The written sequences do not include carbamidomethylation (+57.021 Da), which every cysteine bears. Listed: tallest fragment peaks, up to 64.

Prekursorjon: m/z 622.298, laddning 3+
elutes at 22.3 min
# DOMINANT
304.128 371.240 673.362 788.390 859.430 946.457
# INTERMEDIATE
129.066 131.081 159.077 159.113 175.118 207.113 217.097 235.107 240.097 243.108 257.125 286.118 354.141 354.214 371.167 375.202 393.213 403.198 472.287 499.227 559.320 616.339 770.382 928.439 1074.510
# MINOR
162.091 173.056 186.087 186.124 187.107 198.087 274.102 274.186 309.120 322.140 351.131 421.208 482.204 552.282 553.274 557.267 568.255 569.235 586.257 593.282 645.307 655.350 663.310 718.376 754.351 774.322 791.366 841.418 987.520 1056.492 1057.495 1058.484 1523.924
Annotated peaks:
- y_7+, 673.362
- y_8+, 788.390
- y_10+, 946.457
- b_3-H2O+, 304.128
- y_9+, 859.430
- y_3+, 371.240
- y_6+, 616.339
- a_2+, 207.113
- b_2+, 235.107
- b_4-H2O+, 403.198
- y_4+, 472.287
- y_5+, 559.320
- y_1+, 175.118
- y_3-NH3+, 354.214
- y_10-H2O+, 928.439
- b_2-H2O+, 217.097
- int. QQ, 257.125
- y_8-H2O+, 770.382
- int. GGQ, 243.108
- int. SV-CO, 159.113
- y_11+, 1074.510
- int. SA, 159.077
- int. GGQQ, 371.167
- a_4+, 393.213
- int. SA-CO, 131.081
- y_9-H2O+, 841.418
- b_4+, 421.208
- y_11-NH3+, 1057.495
- int. GQ, 186.087
- b_7+, 663.310
- b_8+, 791.366
- b_3+, 322.140
- int. N(deam)G, 173.056
- int. SAN(deam), 274.102
- y_3++, 186.124
- int. SV, 187.107
- y_7-H2O+, 655.350
- y_12-NH3++, 593.282
- y_2+, 274.186
Suggested sequence: FSSVGGQQQSAN(deam)GGSTPVR (confident, 99%)
Modifications: deamidation on N12; Protein: Serine/threonine-protein phosphatase 2A 56 kDa regulatory subunit (SMACR_02633, A0A8S9A3A6); Protein's organism: Sordaria macrospora; Neutral mass: 1863.872 Da

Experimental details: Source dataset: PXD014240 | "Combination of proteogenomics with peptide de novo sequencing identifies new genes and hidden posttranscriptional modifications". Source species: Sordaria macrospora. Conditions of this sample: strain: R19027 (wild type); genotype: wild type; genome: PRJNA391581; material: mycelium; time: 7 days; medium: BMM liquid medium; method: trypsin digestion, pH 8. Protease for the digest: trypsin.